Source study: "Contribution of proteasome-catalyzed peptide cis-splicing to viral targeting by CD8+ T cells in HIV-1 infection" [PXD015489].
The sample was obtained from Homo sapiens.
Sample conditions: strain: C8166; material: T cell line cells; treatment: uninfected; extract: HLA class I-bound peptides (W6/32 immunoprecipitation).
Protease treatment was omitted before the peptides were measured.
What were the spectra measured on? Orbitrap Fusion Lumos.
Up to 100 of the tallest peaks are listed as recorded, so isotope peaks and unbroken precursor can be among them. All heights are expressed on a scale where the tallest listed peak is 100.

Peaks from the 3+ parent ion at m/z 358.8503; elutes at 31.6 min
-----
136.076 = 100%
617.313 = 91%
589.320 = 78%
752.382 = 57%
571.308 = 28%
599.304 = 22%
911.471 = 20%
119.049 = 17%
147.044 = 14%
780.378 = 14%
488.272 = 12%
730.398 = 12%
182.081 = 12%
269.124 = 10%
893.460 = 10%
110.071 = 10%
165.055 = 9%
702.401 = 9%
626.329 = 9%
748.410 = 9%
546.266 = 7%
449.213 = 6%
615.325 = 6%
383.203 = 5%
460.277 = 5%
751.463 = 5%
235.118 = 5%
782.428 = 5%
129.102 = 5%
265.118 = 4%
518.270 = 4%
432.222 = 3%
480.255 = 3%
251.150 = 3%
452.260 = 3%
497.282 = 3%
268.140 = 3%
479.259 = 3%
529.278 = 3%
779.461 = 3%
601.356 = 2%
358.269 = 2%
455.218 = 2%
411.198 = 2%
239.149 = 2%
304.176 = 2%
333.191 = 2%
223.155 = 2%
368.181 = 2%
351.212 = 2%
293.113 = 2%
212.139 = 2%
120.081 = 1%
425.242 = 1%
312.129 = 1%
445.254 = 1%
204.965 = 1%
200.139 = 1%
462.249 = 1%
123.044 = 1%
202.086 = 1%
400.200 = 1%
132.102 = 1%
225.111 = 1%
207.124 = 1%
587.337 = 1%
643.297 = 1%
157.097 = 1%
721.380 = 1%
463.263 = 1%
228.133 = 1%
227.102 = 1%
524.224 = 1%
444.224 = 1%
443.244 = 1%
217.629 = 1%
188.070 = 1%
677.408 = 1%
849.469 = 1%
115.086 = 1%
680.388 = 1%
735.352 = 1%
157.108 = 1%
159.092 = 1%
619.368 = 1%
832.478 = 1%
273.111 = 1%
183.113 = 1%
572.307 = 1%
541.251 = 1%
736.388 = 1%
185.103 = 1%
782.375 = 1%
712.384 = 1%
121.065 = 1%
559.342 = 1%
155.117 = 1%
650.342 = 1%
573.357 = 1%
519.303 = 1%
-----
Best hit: YERPPHLY (confidence 0.99)
Modified residues: none
Elemental formula: C51H71N13O13
Calculated mass: 1073.5294 Da
Error: -0.3 ppm
Share of listed intensity explained: 42%
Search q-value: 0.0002
Protein match: Unconventional myosin-Ig (MYO1G, B0I1T2)
Location: 72-79
Taxon: Homo sapiens
Precursor neutral mass: 1073.529 Da
Stretches of unproven order: none
Matched peaks: 110.07 (imm. H) | 136.08 (imm. Y) | 182.08 (y1) | 225.11 (b3++) | 265.12 (a2) | 293.11 (b2) | 351.21 (RPP internal) | 383.20 (y6-NH3++) | 432.22 (y3) | 445.25 (PPHL internal) | 449.21 (b3) | 480.26 (ERPP internal) | 488.27 (RPPH internal) | 518.27 (a4) | 529.28 (y4) | 546.27 (b4) | 626.33 (y5) | 752.38 (a6) | 780.38 (b6) | 782.43 (y6) | 893.46 (b7) | 911.47 (y7)